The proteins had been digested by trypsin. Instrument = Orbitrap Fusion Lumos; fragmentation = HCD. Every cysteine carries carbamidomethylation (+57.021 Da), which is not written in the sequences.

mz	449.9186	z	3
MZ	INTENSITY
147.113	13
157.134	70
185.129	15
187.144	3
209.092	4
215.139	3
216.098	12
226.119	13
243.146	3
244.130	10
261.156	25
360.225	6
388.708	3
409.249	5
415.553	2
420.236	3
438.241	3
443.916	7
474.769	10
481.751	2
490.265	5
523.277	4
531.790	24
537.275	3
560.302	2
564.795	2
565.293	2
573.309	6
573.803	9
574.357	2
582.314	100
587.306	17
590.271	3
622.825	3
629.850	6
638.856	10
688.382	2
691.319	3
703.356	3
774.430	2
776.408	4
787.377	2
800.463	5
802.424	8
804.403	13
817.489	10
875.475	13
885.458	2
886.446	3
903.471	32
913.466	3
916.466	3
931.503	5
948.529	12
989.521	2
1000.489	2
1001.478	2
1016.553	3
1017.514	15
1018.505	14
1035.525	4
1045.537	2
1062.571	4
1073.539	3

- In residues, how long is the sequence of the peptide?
  Length: 12 residues.

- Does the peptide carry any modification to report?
  No, none.

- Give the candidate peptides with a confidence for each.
  ALTNMSRTLVNK [99%]

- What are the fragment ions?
  y1 (147.11); a2 (157.13); b2 (185.13); int. LT-CO (187.14); int. LT (215.14); int. TN (216.10); y2-H2O (243.15); y2-NH3 (244.13); y2 (261.16); y3 (360.23); y7 2+ (409.25); precursor-H2O 3+ (443.92); y8 2+ (474.77); y9-NH3 2+ (523.28); y9 2+ (531.79); y10-H2O 2+ (573.31); y10-NH3 2+ (573.80); y5 (574.36); y10 2+ (582.31); y11-H2O 2+ (629.85); y11 2+ (638.86); y7-NH3 (800.46); y7 (817.49); y8-NH3 (931.50); y8 (948.53); y9 (1062.57)

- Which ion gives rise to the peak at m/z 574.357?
  The peak at m/z 574.357 comes from y5, that is, the last 5 residues (TLVNK), charge 1+.